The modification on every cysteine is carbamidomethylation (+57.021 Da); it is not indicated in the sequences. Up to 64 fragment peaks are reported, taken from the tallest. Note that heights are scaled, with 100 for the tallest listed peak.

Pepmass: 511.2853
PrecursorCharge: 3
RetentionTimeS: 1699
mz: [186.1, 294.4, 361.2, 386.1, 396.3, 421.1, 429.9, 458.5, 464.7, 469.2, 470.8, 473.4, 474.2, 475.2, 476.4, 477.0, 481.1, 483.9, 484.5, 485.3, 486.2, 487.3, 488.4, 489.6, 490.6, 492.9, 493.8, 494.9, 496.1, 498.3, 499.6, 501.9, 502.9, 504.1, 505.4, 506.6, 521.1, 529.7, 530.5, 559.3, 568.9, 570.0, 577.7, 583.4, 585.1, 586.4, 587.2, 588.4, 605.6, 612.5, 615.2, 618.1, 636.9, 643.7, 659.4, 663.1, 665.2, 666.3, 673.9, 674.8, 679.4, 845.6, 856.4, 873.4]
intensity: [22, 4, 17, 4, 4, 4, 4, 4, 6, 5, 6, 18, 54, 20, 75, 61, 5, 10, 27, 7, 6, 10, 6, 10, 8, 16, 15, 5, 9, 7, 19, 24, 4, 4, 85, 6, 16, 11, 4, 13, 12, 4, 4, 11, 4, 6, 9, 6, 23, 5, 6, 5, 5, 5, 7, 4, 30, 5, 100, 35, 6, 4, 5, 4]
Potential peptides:
1. GKPLYQGNSILWR	near certain
PTMs: none
Calculated monoisotopic mass: 1530.8307 Da
Precursor mass error: +2.2 ppm
Share of listed intensity explained: 42%
Cleavages seen: 8 of 12
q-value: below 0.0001
Observed mass: 1530.834 Da
Residues whose order the peaks leave open: G1-K2, P3-L4, Q6-N8
Identified fragments: 186.1 -> b(2) | 361.2 -> y(2) | 396.3 -> b(4) | 429.9 -> b(8)(2+) | 473.4 -> b(9)(2+) | 474.2 -> y(3) | 475.2 -> y(3) iso1 | 487.3 -> y(8)(2+) | 505.4 -> precursor-18(3+) | 529.7 -> b(10)(2+) | 559.3 -> b(5) | 568.9 -> y(9)(2+) | 586.4 -> b(11)(2+) | 587.2 -> y(4) | 673.9 -> y(11)(2+) | 679.4 -> b(12)(2+)

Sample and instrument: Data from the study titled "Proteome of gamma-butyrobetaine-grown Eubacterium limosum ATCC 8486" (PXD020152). The material is from Eubacterium limosum. The sample: strain: ATCC 8486; genome: CP019962.1; material: cells; treatment: gamma-butyrobetaine as growth substrate; dose: 50 mM; medium: defined anaerobic low salt medium. Digestion enzyme: trypsin. Analysis was carried out on Orbitrap Fusion. MS2 resolution: low (0.5 m/z tolerance).